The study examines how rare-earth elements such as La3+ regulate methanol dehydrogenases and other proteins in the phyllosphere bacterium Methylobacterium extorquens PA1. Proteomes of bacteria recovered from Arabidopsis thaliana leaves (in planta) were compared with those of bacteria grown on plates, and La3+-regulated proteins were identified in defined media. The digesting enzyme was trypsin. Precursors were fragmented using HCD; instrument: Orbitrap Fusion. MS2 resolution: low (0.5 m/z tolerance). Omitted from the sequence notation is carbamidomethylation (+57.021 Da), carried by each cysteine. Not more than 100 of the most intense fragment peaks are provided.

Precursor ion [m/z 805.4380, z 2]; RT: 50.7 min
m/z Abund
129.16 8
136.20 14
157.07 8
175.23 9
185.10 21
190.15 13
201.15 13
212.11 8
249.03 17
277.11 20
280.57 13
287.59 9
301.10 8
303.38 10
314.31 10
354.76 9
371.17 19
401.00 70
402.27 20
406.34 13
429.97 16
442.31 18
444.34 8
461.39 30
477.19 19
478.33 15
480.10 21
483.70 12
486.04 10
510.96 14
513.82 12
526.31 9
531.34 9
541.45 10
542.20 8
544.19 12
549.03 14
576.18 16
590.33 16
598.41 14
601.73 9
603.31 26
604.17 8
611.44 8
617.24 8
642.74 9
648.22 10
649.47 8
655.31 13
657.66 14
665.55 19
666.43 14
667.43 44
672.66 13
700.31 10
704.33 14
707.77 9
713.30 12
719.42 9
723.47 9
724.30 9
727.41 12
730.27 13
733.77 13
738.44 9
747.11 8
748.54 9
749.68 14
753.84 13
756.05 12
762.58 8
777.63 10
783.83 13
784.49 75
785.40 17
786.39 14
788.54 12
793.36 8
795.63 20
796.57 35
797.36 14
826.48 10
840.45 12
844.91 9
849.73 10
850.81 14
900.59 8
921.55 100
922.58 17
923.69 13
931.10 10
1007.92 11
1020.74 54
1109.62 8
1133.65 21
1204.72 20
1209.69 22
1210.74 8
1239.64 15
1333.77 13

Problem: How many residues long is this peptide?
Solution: Residue count: 15.

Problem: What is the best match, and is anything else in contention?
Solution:
1. YIEALVHGEGVAPVR, very high, 99%

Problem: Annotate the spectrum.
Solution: y1 at 175.23; b2 at 277.11; y3 at 371.17; b3 at 406.34; y4 at 442.31; y9^2 at 461.39; b4 at 477.19; y10^2 at 510.96; y5 at 541.45; b5 at 590.33; y6 at 598.41; y13^2 at 667.43; y7 at 727.41; y8 at 784.49; y8 isotope at 785.40; precursor-H2O^2 at 796.57; b7 at 826.48; y9 at 921.55; y9 isotope at 922.58; y10 at 1020.74; y11 at 1133.65; y12 at 1204.72; b12 at 1239.64; y13 at 1333.77

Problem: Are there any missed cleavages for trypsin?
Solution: Missed sites: 0.

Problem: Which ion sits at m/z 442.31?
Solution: m/z 442.31 represents y4, namely the last 4 residues (APVR), charge 1+.

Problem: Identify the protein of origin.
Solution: Exodeoxyribonuclease III (BK022_16790, A0A1S1P581), residues 93 to 107 (not unique: other genes encoding it, 2).